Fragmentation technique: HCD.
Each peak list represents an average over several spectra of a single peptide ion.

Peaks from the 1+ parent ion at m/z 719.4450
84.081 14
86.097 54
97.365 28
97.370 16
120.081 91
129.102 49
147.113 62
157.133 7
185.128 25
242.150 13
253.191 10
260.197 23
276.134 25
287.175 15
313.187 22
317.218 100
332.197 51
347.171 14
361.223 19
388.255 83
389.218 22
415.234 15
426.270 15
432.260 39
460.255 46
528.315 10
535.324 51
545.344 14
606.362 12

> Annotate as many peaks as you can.
ion	m/z
y1	147.113
y2	260.197
y3	317.218
y4	388.255
y5	535.324
y6	606.362
b2	185.128
b3	332.197
b5	460.255
y1-H2O	129.102
a2	157.133
a5	432.260
internal AGL	242.150
internal FAG	276.134
internal AFAG	347.171
internal FAGL	389.218
immonium K-NH3	84.081
immonium L/I	86.097
immonium F	120.081

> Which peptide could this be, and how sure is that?
LAFAGLK (0.99)